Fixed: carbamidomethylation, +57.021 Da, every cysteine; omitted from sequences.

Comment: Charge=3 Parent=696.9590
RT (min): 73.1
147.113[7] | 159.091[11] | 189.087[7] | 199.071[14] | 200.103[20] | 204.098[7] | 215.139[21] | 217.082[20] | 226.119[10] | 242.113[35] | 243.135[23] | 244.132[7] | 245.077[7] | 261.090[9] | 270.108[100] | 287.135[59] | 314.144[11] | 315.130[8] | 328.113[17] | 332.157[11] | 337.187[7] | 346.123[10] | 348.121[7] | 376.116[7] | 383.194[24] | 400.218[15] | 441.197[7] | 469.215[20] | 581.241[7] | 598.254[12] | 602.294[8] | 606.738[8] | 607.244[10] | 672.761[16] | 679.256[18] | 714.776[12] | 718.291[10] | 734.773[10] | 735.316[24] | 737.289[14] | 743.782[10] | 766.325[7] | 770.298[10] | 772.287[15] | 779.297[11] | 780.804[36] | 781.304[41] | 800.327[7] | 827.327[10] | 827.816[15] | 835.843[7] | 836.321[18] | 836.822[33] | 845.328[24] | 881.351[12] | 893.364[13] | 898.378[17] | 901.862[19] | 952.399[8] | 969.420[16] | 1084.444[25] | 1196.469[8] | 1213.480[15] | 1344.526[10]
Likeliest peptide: (+43.01)-DKLESEMEDAYHEHQAN (99%)
Modifications: carbamylation on the N-terminus
Elemental formula: C85H125N25O35S
Monoisotopic mass: 2087.8491 Da
Cleavages seen: 14 of 16
From protein: Splicing factor, proline- and glutamine-rich (SFPQ, P23246)
Residues: 517-533
Stretches of unproven order: D1-K2, A16-N17
Assigned peaks:
int ES-CO	189.087
int ES-H2O	199.071
int QA	200.103
y2	204.098
int LE-CO	215.139
int ES	217.082
int LE	243.135
int ED	245.077
int EM	261.090
b2-NH3	270.108
b2	287.135
y3-H2O	314.144
y3-NH3	315.130
int ESE-H2O	328.113
y3	332.157
int ESE	346.123
int SEM	348.121
int MED	376.116
b3-NH3	383.194
b3	400.218
y4	469.215
y5	598.254
y10²⁺	607.244
y11²⁺	672.761
y6-NH3	718.291
y6	735.316
y12²⁺	737.289
y13-NH3²⁺	772.287
y13²⁺	780.804
y13²⁺ isotope	781.304
y14-H2O²⁺	836.321
y14-NH3²⁺	836.822
y14²⁺	845.328
y7-NH3	881.351
y15-NH3²⁺	893.364
y7	898.378
y15²⁺	901.862
y8-NH3	952.399
y8	969.420
y9	1084.444
y10-NH3	1196.469
y10	1213.480
y11	1344.526

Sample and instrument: The biological material was derived from Homo sapiens. Sample details: strain: LoVo. Fragmentation = HCD.